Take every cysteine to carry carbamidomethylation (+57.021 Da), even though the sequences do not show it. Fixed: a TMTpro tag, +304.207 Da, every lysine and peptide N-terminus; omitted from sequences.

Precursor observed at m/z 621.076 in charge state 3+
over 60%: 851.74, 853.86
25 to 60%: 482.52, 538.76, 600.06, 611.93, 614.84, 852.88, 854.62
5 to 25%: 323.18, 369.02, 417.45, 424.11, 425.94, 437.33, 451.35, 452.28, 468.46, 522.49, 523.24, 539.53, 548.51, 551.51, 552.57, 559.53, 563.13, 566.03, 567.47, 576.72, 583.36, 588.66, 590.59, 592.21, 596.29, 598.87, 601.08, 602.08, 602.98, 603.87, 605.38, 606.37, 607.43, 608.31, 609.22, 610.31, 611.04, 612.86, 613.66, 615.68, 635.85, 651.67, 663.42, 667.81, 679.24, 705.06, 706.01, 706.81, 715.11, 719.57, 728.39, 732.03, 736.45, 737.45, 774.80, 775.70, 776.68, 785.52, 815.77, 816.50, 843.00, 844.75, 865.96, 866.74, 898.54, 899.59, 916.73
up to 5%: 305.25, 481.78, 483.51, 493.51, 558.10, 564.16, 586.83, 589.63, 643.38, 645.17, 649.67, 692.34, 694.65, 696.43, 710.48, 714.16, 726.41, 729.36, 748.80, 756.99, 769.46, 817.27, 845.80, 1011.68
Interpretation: KLILGNYK - firm
Modifications: only the fixed ones; Elemental formula: C69[13C]21H152N14[15N]6O20; Bond coverage: 6 of 7; Protein's organism: Homo sapiens
Peak identities: y1 = 451.35, y3 = 728.39, y4 = 785.52, y5 = 898.54, y6 = 1011.68, y7++ = 563.13, b2++ = 425.94, b3++ = 482.52, b5++ = 567.47, b7++ = 706.01, y1 iso1 = 452.28, y3 iso1 = 729.36, y5 iso1 = 899.59

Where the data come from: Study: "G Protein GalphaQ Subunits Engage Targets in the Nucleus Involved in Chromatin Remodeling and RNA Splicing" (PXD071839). In terms of species, the sample is from Homo sapiens. Biotin labeling (500 µM, 1 h), streptavidin pulldown, on-bead trypsin digestion, TMT10plex labeling, high-pH reversed-phase fractionation into 8 fractions; nano-LC C18 on Orbitrap Fusion with multinotch SPS-MS3; Proteome Discoverer 2.4. Sample details: strain: HEK293A; material: cells; extract: streptavidin pulldown of biotinylated proteins; multiplexed conditions: Galphaq(Q209L)-TurboID, Galphaq(wild type)-TurboID, TurboID-CaaX control. Protein digestion was performed with trypsin. Peptides were fragmented with CID and the spectra were recorded on Orbitrap Fusion. Fragments were measured at unit resolution, so match them within 0.5 m/z.